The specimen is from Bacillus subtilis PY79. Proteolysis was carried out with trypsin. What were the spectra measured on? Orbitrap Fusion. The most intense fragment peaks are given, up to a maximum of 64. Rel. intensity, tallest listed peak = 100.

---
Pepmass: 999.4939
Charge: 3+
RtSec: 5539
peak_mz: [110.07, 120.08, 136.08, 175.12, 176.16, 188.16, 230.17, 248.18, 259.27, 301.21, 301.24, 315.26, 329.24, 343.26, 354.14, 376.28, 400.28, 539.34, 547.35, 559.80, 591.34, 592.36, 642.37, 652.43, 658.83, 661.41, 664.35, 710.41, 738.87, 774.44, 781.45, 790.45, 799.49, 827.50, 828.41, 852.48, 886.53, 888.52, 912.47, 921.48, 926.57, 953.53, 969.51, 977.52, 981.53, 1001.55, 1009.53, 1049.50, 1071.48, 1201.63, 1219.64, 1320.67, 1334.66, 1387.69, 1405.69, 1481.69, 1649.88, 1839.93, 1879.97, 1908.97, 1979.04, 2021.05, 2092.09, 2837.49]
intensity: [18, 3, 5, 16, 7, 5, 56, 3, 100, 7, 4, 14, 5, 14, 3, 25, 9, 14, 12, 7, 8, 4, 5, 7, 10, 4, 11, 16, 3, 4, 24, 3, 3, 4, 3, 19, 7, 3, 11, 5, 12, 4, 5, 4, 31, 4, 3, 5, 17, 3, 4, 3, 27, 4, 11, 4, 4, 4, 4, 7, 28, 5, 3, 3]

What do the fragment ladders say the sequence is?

For precursor m/z 999.4939 and charge 3+: neutral mass 2995.460 Da.

The y series is read from the C-terminus and starts from water plus a proton (19.018):
y1 376.28: +357.26 = K(+229.16)
y2 539.34: +163.06 = Y
y3 652.43: +113.09 = L/I
y4 799.49: +147.06 = F
y5 886.53: +87.04 = S
y6 1001.55: +115.02 = D
y ion 1320.67: +319.12 = a gap that this step does not resolve
Subtracting the last y ion from MH+: 1675.80 = a gap that this step does not resolve

From the N-terminus, the b series, with one proton (1.007) as its origin:
b1 301.21: +300.20 = A with the terminal +229.16
b2 400.28: +99.07 = V
b3 547.35: +147.07 = F
b4 710.41: +163.06 = Y
b5 781.45: +71.04 = A
b6 852.48: +71.03 = A
b7 981.53: +129.05 = E
b9 1219.64: +238.11 = tentatively H + T, order unknown
b10 1334.66: +115.02 = D
b11 1405.69: +71.03 = A

Joining the ladders at b 1405.69 and y 1320.67: 271.11 = tentatively D + R, order unknown

These singly charged ions give only part of the sequence: (+229.16)-AVFYAAE[238.11]DA[271.11][319.12]DSFLYK(+229.16). Read L as L or I.

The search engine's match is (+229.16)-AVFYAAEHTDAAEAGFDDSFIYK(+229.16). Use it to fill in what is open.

238.11: HT, 238.107 by calculation
271.11: AEA, 271.117 by calculation
319.12: GFD, 319.117 by calculation
Total: 2995.465 Da calculated, 2995.460 Da from the precursor.

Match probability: 99%
Labelled peaks:
376.28	y1
539.34	y2
652.43	y3
799.49	y4
886.53	y5
1001.55	y6
1320.67	y9
301.21	b1
400.28	b2
547.35	b3
710.41	b4
781.45	b5
852.48	b6
981.53	b7
559.80	b8++
1219.64	b9
1334.66	b10
1405.69	b11
738.87	b12++
1201.63	b9-H2O
658.83	b10-H2O++
1387.69	b11-H2O
953.53	a7
354.14	HTD internal
110.07	immonium H
120.08	immonium F
136.08	immonium Y
230.17	intact tag